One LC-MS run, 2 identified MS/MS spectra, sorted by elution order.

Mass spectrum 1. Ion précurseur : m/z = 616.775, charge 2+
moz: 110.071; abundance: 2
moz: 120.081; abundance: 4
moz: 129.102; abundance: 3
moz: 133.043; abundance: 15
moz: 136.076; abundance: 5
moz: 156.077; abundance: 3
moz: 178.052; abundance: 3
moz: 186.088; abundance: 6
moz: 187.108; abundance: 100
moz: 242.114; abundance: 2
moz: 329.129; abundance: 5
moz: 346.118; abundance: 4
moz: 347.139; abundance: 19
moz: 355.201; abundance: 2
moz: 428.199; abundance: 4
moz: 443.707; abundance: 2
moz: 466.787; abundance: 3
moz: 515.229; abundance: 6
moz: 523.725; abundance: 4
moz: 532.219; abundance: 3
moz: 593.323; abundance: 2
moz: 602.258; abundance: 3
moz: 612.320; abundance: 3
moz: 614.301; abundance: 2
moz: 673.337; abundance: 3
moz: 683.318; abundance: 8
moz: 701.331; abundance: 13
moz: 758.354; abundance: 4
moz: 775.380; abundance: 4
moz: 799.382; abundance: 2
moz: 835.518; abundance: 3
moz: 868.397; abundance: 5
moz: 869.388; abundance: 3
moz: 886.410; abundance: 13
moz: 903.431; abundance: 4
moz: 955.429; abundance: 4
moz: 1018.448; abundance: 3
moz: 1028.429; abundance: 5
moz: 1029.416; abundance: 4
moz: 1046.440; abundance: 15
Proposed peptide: SPGLC(cam)SVGQC(cam)PA
Confidence: firm
Competing matches: -
Explained intensity: 82%
Neutral mass: 1231.535 Da
Ions assigned:
moz: 110.071; abundance: 2; annotation: ?
moz: 120.081; abundance: 4; annotation: ?
moz: 129.102; abundance: 3; annotation: ?
moz: 133.043; abundance: 15; annotation: imm(C(cam))
moz: 136.076; abundance: 5; annotation: ?
moz: 156.077; abundance: 3; annotation: ?
moz: 178.052; abundance: 3; annotation: ?
moz: 186.088; abundance: 6; annotation: GQ internal
moz: 187.108; abundance: 100; annotation: y2
moz: 242.114; abundance: 2; annotation: b3
moz: 329.129; abundance: 5; annotation: y3-H2O
moz: 346.118; abundance: 4; annotation: GQC(cam) internal
moz: 347.139; abundance: 19; annotation: y3
moz: 355.201; abundance: 2; annotation: b4
moz: 428.199; abundance: 4; annotation: PGLC(cam) internal
moz: 443.707; abundance: 2; annotation: ?
moz: 466.787; abundance: 3; annotation: ?
moz: 515.229; abundance: 6; annotation: b5
moz: 523.725; abundance: 4; annotation: ?
moz: 532.219; abundance: 3; annotation: y5
moz: 593.323; abundance: 2; annotation: ?
moz: 602.258; abundance: 3; annotation: b6
moz: 612.320; abundance: 3; annotation: ?
moz: 614.301; abundance: 2; annotation: PGLC(cam)SV internal
moz: 673.337; abundance: 3; annotation: a7
moz: 683.318; abundance: 8; annotation: b7-H2O
moz: 701.331; abundance: 13; annotation: b7
moz: 758.354; abundance: 4; annotation: b8
moz: 775.380; abundance: 4; annotation: ?
moz: 799.382; abundance: 2; annotation: ?
moz: 835.518; abundance: 3; annotation: ?
moz: 868.397; abundance: 5; annotation: b9-H2O
moz: 869.388; abundance: 3; annotation: b9-NH3
moz: 886.410; abundance: 13; annotation: b9
moz: 903.431; abundance: 4; annotation: ?
moz: 955.429; abundance: 4; annotation: ?
moz: 1018.448; abundance: 3; annotation: a10
moz: 1028.429; abundance: 5; annotation: b10-H2O
moz: 1029.416; abundance: 4; annotation: b10-NH3
moz: 1046.440; abundance: 15; annotation: b10

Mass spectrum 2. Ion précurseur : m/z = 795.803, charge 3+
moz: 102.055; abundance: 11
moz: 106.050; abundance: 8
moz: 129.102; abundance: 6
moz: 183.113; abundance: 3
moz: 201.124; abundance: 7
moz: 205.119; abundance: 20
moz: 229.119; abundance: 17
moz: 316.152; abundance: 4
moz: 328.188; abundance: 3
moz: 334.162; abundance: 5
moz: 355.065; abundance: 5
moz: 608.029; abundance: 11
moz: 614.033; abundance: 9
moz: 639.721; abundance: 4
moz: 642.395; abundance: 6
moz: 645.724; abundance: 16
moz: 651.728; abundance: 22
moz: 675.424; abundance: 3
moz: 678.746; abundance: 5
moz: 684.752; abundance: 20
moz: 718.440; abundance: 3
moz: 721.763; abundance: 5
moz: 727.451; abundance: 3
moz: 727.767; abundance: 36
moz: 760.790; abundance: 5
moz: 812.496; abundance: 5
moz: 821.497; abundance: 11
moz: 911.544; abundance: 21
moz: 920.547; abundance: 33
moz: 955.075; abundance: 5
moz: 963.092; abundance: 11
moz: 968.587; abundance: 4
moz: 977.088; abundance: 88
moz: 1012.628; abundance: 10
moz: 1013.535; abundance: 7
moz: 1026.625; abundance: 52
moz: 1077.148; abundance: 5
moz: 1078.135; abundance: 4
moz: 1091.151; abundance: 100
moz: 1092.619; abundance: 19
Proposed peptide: LIVRYTRKVPQVSTPTLVEVS
Confidence: good
Competing matches: -
Explained intensity: 64%
Neutral mass: 2384.387 Da
Ions assigned:
moz: 102.055; abundance: 11; annotation: imm(E)
moz: 106.050; abundance: 8; annotation: y1
moz: 129.102; abundance: 6; annotation: ?
moz: 183.113; abundance: 3; annotation: ?
moz: 201.124; abundance: 7; annotation: VE-CO internal
moz: 205.119; abundance: 20; annotation: y2
moz: 229.119; abundance: 17; annotation: VE internal
moz: 316.152; abundance: 4; annotation: y3-H2O
moz: 328.188; abundance: 3; annotation: VEV internal
moz: 334.162; abundance: 5; annotation: y3
moz: 355.065; abundance: 5; annotation: ?
moz: 608.029; abundance: 11; annotation: ?
moz: 614.033; abundance: 9; annotation: ?
moz: 639.721; abundance: 4; annotation: ?
moz: 642.395; abundance: 6; annotation: ?
moz: 645.724; abundance: 16; annotation: ?
moz: 651.728; abundance: 22; annotation: ?
moz: 675.424; abundance: 3; annotation: ?
moz: 678.746; abundance: 5; annotation: ?
moz: 684.752; abundance: 20; annotation: ?
moz: 718.440; abundance: 3; annotation: ?
moz: 721.763; abundance: 5; annotation: ?
moz: 727.451; abundance: 3; annotation: b12++
moz: 727.767; abundance: 36; annotation: ?
moz: 760.790; abundance: 5; annotation: ?
moz: 812.496; abundance: 5; annotation: b14-H2O++
moz: 821.497; abundance: 11; annotation: b14++
moz: 911.544; abundance: 21; annotation: b16-H2O++
moz: 920.547; abundance: 33; annotation: b16++
moz: 955.075; abundance: 5; annotation: ?
moz: 963.092; abundance: 11; annotation: ?
moz: 968.587; abundance: 4; annotation: ?
moz: 977.088; abundance: 88; annotation: b17++
moz: 1012.628; abundance: 10; annotation: ?
moz: 1013.535; abundance: 7; annotation: ?
moz: 1026.625; abundance: 52; annotation: b18++
moz: 1077.148; abundance: 5; annotation: ?
moz: 1078.135; abundance: 4; annotation: ?
moz: 1091.151; abundance: 100; annotation: b19++
moz: 1092.619; abundance: 19; annotation: ?

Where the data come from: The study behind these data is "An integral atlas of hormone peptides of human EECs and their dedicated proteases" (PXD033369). Taxon: Homo sapiens. Human ileum-derived organoids with doxycycline-inducible NEUROG3 were differentiated into enteroendocrine cells to study prohormone processing. CRISPR-Cas9 knockouts of hormone-processing proteases (PCSK1, PCSK2, PCSK1/PCSK2, CPE, CPB1 and others) were compared with parental and wild-type sibling clones by peptidomics of intracellular lysates and stimulated secretomes, in technical triplicates. The sample: genotype: wild type. No protease digestion was performed before the peptides were measured. The spectra were recorded on Orbitrap Exploris 480.